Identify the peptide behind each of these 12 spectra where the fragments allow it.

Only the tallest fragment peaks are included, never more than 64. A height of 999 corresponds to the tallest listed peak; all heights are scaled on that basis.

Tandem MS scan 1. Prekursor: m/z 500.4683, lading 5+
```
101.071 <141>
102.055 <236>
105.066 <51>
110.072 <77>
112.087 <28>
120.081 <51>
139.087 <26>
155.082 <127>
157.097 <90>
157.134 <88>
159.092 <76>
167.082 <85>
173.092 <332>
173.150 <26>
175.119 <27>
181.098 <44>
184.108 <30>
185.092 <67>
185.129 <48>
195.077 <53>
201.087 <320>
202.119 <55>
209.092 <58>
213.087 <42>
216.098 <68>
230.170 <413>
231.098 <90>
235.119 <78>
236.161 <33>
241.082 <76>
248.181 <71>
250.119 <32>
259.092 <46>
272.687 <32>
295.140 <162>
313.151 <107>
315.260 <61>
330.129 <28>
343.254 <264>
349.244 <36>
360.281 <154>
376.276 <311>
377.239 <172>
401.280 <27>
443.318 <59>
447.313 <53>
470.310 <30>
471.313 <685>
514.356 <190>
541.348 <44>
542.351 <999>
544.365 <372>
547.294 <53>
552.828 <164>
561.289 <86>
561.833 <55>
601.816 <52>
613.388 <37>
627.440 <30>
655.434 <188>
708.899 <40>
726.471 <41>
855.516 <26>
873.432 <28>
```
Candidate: (tmt)-LQALAEEPSQPHTRS(ph)PAK(tmt)
Chance of being right: 90%
Competing matches: (tmt)-LQALAEEPSQPHT(ph)RSPAK(tmt) (5%)
The site of the modification is ambiguous.
Molecular formula: C100[13C]8H179N28[15N]2O35P
Precursor mass error: -1.8 ppm
Explained intensity: 81%
Neutral mass: 2497.305 Da
Residues whose order the peaks leave open: E7-Q10, P11-S15
Fragment matches under the best match: 542.351: b(3)+ | 471.313: b(2)+ | 230.170: whole tag | 544.365: y(3)+ | 173.092: internal-AE-CO | 201.087: internal-AE | 376.276: y(1)+ | 343.254: b(1)+ | 102.055: imm(E) | 514.356: a(3)+ | 655.434: b(4)+ | 552.828: y(8)-H3PO4++ | 295.140: internal-PSQ-H2O | 101.071: imm(Q) | 313.151: internal-PSQ | 231.098: internal-EE-CO | 157.097: internal-PS-CO | 157.134: internal-AL-CO | 167.082: internal-PS-H2O | 235.119: internal-PH | 110.072: imm(H) | 241.082: internal-EE-H2O | 216.098: internal-SQ | 185.092: internal-PS | 315.260: a(1)+ | 443.318: a(2)+ | 447.313: y(2)+ | 601.816: y(8)++ | 185.129: internal-AL | 259.092: internal-EE | 726.471: b(5)+ | 708.899: y(11)-H3PO4++ | 613.388: y(4)-H3PO4+ | 272.687: y(3)++ | 627.440: a(4)+ | 330.129: internal-AEE | 112.087: imm(R-NH3) | 855.516: b(6)+

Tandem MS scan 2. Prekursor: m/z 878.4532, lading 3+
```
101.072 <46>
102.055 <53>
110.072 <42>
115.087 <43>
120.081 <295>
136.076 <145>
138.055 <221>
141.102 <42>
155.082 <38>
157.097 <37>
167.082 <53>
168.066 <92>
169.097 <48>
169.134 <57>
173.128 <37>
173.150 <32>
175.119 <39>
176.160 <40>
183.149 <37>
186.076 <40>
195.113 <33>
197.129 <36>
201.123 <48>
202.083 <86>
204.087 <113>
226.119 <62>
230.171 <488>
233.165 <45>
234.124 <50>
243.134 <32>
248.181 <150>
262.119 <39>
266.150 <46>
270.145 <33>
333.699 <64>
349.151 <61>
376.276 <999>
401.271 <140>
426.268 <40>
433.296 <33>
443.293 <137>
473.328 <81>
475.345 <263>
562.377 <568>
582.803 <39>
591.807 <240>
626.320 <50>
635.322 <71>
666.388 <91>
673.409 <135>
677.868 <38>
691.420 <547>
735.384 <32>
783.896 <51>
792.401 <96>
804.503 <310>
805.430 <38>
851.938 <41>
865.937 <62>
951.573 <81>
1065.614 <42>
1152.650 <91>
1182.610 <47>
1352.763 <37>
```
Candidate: no reliable match
Neutral mass: 2632.338 Da

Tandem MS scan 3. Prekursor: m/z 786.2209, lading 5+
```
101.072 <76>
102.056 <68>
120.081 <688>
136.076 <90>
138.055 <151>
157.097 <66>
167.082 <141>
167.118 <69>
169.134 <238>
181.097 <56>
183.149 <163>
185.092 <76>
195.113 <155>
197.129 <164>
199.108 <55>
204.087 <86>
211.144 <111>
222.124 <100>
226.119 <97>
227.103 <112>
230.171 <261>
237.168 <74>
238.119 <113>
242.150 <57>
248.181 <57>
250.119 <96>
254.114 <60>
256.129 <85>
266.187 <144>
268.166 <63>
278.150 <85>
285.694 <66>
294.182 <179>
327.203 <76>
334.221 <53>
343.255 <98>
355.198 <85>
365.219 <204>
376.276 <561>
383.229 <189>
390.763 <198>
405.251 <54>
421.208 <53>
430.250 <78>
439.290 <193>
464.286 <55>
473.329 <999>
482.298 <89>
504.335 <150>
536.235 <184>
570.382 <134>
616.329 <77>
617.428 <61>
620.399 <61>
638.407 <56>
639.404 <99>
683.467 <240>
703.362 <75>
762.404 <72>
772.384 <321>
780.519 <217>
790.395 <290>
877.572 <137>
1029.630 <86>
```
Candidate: no reliable match
Neutral mass: 3926.068 Da

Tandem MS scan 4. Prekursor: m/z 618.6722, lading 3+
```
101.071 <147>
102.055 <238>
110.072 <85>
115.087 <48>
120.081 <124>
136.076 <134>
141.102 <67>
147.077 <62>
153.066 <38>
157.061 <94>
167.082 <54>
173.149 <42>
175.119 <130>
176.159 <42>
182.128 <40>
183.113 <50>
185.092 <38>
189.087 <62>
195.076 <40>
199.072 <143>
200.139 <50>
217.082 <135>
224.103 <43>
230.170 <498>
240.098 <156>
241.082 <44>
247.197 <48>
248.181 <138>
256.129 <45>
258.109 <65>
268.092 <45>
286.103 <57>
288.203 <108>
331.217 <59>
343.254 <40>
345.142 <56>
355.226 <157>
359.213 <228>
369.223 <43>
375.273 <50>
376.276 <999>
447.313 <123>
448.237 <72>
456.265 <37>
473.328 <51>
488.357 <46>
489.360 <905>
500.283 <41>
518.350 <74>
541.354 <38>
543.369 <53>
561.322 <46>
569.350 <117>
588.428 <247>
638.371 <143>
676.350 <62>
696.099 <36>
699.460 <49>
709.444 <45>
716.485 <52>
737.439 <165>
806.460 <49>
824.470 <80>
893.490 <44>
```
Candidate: (tmt)-EPIS(ph)VSSEQVLK(tmt)
Chance of being right: 95%
Molecular formula: C73[13C]8H139N16[15N]2O28P
Precursor mass error: -0.3 ppm
Explained intensity: 63%
Neutral mass: 1852.995 Da
Residues whose order the peaks leave open: S4-E8
Fragment matches: 376.276: y(1)+ | 489.360: y(2)+ | 230.170: whole tag | 588.428: y(3)+ | 102.055: imm(E) | 359.213: b(1)+ | 737.439: b(5)-H3PO4+ | 240.098: internal-EQ-H2O | 101.071: imm(Q) | 199.072: internal-SE-H2O | 638.371: b(4)-H3PO4+ | 217.082: internal-SE | 569.350: b(3)+ | 824.470: b(6)-H3PO4+ | 258.109: internal-EQ | 189.087: internal-SE-CO | 331.217: a(1)+ | 345.142: internal-SEQ | 716.485: y(4)+ | 699.460: y(4)-NH3+ | 541.354: a(3)+ | 456.265: b(2)+

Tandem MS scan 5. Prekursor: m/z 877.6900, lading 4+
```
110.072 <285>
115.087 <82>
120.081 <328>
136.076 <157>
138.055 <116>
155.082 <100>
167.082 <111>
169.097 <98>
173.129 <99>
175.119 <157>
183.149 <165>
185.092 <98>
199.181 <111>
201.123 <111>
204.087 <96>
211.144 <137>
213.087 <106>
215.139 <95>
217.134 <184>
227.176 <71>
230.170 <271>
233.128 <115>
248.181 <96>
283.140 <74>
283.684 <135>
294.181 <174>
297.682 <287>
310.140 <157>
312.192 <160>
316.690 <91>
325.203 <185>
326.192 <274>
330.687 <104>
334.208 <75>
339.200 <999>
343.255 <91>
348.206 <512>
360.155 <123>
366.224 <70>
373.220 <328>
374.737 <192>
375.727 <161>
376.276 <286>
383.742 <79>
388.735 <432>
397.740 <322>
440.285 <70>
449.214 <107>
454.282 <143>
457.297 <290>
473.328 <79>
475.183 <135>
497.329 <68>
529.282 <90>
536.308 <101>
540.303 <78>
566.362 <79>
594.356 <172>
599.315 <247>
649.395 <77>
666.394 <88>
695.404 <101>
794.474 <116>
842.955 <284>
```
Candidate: no reliable match
Neutral mass: 3506.731 Da

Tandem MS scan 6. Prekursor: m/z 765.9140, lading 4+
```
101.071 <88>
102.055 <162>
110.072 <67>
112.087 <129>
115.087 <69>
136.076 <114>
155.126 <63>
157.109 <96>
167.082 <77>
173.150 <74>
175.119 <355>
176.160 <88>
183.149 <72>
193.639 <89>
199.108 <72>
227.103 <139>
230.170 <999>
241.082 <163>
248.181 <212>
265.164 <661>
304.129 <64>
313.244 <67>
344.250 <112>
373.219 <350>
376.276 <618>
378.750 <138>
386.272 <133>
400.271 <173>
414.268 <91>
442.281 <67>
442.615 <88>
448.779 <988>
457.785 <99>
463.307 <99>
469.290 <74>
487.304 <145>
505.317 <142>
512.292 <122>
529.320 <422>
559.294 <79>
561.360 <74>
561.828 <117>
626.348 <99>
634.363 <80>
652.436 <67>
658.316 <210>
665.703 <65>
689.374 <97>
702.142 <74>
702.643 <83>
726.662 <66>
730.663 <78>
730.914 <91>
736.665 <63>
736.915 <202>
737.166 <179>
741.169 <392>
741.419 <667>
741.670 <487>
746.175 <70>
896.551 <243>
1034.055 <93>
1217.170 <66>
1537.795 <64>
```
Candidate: no reliable match
Neutral mass: 3059.627 Da

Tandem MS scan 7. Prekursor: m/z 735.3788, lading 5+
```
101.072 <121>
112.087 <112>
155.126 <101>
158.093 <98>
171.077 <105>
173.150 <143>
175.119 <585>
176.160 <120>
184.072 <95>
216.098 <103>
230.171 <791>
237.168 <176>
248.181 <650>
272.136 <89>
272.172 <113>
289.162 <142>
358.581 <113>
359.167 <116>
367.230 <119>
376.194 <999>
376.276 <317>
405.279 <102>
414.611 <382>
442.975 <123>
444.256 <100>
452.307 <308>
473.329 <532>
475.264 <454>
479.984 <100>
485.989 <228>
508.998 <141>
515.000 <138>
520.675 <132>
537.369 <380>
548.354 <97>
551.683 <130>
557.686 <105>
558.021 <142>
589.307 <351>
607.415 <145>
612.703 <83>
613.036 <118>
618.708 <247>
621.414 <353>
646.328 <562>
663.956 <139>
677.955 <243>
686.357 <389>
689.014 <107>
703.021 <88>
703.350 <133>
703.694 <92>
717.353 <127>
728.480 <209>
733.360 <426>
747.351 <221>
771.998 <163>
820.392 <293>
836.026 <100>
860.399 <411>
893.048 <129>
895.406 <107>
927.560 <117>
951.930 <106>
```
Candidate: no reliable match
Neutral mass: 3671.858 Da

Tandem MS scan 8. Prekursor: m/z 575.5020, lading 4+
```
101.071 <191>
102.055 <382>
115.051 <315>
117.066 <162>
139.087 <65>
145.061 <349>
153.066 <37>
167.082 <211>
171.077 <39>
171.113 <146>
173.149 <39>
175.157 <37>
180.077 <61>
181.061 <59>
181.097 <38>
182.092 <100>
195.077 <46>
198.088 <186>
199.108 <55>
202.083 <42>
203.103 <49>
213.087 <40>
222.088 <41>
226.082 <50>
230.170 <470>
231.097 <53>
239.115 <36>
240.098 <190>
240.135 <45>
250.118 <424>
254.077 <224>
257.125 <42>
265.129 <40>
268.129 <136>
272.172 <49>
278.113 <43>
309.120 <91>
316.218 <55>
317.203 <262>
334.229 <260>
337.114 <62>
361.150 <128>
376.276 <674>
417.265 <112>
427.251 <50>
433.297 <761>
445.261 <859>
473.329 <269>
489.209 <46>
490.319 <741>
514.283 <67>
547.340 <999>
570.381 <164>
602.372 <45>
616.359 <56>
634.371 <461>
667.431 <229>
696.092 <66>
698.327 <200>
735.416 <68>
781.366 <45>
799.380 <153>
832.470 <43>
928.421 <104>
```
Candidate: (tmt)-SQS(ph)S(ph)DTEQQSPTSGGGK(tmt)
Chance of being right: 30%
Competing matches: (tmt)-SQSS(ph)DTEQQS(ph)PTSGGGK(tmt) (20%); (tmt)-SQS(ph)SDTEQQS(ph)PTSGGGK(tmt) (15%); (tmt)-SQS(ph)SDT(ph)EQQSPTSGGGK(tmt) (15%)
The site of the modification is ambiguous.
Neutral mass: 2297.979 Da
Fragment matches under the best match: 547.340: y(4)+ | 445.261: b(2)+ | 433.297: y(2)+ | 490.319: y(3)+ | 376.276: y(1)+ | 230.170: whole tag | 634.371: y(5)+ | 102.055: imm(E) | 145.061: internal-SG | 115.051: internal-GG | 317.203: b(1)+ | 101.071: imm(Q) | 117.066: internal-SG-CO | 171.113: internal-PT-CO | 417.265: a(2)+ | 735.416: y(6)+ | 514.283: b(3)-H3PO4+ | 616.359: y(5)-H2O+ | 199.108: internal-PT | 231.097: internal-TE | 427.251: b(2)-H2O+ | 203.103: internal-TE-CO | 832.470: y(7)+ | 257.125: internal-QQ | 202.083: internal-SGG | 213.087: internal-TE-H2O | 181.097: internal-PT-H2O

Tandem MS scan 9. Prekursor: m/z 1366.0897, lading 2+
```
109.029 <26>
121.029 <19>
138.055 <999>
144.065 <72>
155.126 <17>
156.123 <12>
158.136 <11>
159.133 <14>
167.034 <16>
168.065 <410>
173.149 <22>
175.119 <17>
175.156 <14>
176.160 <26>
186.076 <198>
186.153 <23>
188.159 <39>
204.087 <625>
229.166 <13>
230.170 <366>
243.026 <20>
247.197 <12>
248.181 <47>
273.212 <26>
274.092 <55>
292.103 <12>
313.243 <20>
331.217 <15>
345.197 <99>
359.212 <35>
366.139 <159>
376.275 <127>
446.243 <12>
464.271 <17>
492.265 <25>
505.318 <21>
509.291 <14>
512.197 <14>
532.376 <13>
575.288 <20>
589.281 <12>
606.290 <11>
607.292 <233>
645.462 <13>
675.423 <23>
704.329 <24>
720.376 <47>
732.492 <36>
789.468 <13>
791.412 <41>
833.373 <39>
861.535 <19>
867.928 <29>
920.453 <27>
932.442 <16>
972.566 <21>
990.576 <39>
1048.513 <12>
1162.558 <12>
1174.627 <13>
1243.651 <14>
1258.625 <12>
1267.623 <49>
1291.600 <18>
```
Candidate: no reliable match
Neutral mass: 2730.165 Da

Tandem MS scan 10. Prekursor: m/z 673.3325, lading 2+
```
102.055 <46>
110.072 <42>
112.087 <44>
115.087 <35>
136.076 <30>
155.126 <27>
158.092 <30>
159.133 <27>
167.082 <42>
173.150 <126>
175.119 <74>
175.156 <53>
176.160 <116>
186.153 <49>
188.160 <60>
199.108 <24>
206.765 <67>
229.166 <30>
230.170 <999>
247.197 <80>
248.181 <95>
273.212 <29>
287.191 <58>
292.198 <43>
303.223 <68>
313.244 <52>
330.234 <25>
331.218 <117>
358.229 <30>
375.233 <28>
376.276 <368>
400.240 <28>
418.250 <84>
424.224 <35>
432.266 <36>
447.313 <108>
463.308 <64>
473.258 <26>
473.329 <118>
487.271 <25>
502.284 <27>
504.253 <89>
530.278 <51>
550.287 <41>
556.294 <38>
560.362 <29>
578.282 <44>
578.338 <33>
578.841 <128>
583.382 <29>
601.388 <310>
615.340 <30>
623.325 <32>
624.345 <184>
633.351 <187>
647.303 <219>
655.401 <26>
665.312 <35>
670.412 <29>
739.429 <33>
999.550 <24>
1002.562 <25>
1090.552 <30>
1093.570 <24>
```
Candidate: (tmt)-TSC(cam)S(ph)PQK(tmt)
Chance of being right: 99%
Molecular formula: C47[13C]8H95N12[15N]2O20PS
Precursor mass error: -0.7 ppm
Explained intensity: 49%
Neutral mass: 1344.650 Da
Residues whose order the peaks leave open: P5-Q6
Fragment matches: 230.170: whole tag | 376.276: y(1)+ | 601.388: y(3)+ | 647.303: b(4)-H3PO4+ | 624.345: precursor-H3PO4++ | 331.218: b(1)+ | 418.250: b(2)+ | 303.223: a(1)+ | 578.282: b(3)+ | 550.287: a(3)+ | 670.412: y(4)-H3PO4+ | 583.382: y(3)-H2O+ | 400.240: b(2)-H2O+

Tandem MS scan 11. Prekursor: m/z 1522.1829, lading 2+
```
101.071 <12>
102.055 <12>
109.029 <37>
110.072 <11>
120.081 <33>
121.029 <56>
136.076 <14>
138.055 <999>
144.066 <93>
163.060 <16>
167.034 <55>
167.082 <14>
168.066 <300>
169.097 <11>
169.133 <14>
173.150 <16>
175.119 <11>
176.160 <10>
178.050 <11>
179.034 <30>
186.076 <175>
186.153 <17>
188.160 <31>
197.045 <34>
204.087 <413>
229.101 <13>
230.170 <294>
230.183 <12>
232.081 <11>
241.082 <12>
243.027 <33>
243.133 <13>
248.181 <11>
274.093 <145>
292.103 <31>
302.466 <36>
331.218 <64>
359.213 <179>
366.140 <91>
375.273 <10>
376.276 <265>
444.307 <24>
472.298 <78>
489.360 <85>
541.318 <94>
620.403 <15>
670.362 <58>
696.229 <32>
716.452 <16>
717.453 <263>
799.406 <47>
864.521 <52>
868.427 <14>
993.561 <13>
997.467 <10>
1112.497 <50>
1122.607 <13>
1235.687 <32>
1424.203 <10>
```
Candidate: (tmt)-ELS(ph)EES(ph)EDEELQLEEFPMLK(tmt) at M+1
Chance of being right: 99%
Molecular formula: C120[13C]8H204N24[15N]2O52P2S
Explained intensity: 36%
Neutral mass: 3042.351 Da (M+1 peak)
Residues whose order the peaks leave open: S3-Q12
Fragment matches: 230.170: whole tag | 376.276: y(1)+ | 717.453: y(4)+ | 359.213: b(1)+ | 541.318: b(3)-H3PO4+ | 489.360: y(2)+ | 472.298: b(2)+ | 331.218: a(1)+ | 670.362: b(4)-H3PO4+ | 864.521: y(5)+ | 799.406: b(5)-H3PO4+ | 120.081: imm(F) | 1235.687: y(8)+ | 444.307: a(2)+ | 620.403: y(3)+ | 993.561: y(6)+ | 1122.607: y(7)+ | 102.055: imm(E) | 101.071: imm(Q)

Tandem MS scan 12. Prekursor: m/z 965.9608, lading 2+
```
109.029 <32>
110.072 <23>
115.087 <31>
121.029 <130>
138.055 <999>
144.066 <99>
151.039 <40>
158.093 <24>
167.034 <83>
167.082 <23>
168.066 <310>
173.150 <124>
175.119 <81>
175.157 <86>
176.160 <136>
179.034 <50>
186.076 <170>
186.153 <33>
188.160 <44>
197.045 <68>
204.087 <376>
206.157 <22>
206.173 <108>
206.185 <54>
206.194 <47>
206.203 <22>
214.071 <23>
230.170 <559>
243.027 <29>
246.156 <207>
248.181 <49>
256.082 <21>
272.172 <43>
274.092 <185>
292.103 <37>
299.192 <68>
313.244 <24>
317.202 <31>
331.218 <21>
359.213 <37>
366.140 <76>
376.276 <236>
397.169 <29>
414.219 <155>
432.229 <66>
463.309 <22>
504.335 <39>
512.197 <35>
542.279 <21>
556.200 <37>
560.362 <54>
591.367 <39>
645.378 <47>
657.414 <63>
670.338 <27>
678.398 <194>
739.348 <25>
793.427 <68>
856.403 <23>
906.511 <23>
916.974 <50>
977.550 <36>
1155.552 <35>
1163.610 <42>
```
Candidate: (tmt)-S(ph)DQQGEALDSSQK(tmt)
Chance of being right: 99%
Molecular formula: C70[13C]8H130N19[15N]2O33P
Precursor mass error: -0.8 ppm
Explained intensity: 27%
Neutral mass: 1929.907 Da
Residues whose order the peaks leave open: G5-E6
Fragment matches: 230.170: whole tag | 376.276: y(1)+ | 678.398: y(4)+ | 414.219: b(2)-H3PO4+ | 793.427: y(5)+ | 916.974: precursor-H3PO4++ | 1163.610: y(9)+ | 504.335: y(2)+ | 591.367: y(3)+ | 977.550: y(7)+ | 512.197: b(2)+ | 1155.552: b(9)-H3PO4+ | 397.169: b(1)+ | 670.338: b(4)-H3PO4+ | 856.403: b(6)-H3PO4+ | 906.511: y(6)+ | 542.279: b(3)-H3PO4+

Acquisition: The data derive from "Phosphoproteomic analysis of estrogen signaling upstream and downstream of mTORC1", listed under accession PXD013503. The sample analysed here came from Homo sapiens. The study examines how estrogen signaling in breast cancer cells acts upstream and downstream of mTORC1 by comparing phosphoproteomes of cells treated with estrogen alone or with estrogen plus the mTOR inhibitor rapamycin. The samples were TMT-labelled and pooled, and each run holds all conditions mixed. Data acquired on Q Exactive.